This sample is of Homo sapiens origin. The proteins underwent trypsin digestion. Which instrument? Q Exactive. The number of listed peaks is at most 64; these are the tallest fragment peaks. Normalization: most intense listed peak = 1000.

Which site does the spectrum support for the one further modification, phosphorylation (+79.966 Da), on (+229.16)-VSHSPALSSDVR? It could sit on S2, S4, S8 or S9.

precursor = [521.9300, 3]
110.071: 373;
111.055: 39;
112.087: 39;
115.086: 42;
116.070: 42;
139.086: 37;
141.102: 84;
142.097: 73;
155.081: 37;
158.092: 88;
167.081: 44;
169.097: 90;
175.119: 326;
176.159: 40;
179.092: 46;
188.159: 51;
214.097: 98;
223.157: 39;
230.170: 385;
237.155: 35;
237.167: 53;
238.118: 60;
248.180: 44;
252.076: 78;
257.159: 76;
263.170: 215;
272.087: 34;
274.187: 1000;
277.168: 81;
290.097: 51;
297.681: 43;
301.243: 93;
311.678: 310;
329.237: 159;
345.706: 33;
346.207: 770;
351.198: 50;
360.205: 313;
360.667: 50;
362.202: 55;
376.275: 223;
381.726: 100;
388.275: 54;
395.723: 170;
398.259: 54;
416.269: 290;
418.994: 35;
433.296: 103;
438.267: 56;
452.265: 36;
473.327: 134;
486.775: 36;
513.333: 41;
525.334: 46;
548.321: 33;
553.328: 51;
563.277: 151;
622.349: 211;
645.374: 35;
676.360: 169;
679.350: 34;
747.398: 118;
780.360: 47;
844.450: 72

Judged by b3++ at 277.168, b2 at 416.269 and b3 at 553.328, the fit is to S4 and not to S2. The modification must be on S4, not on S8, to fit y5 at 563.277, y6 at 676.360 and y7 at 747.398. A modification at S4 accounts for y5 at 563.277, y6 at 676.360 and y7 at 747.398, whereas one at S9 does not. The modification is placed on S4, which gives (+229.16)-VSHS(+79.97)PALSSDVR.

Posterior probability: 99%
Marked peaks: 110.071 immonium H | 112.087 immonium R-NH3 | 141.102 int. PA-CO | 158.092 y1-NH3 | 169.097 int. PA | 175.119 y1 | 230.170 intact tag | 257.159 y2-NH3 | 272.087 int. SSD-H2O | 274.187 y2 | 277.168 b3++ | 290.097 int. SSD | 301.243 a1 | 311.678 b4-H3PO4++ | 329.237 b1 | 360.205 b5-H3PO4++ | 360.667 b4++ | 388.275 a2 | 395.723 b6-H3PO4++ | 398.259 b2-H2O | 416.269 b2 | 452.265 b7-H3PO4++ | 525.334 a3 | 553.328 b3 | 563.277 y5 | 622.349 b4-H3PO4 | 676.360 y6 | 747.398 y7 | 844.450 y8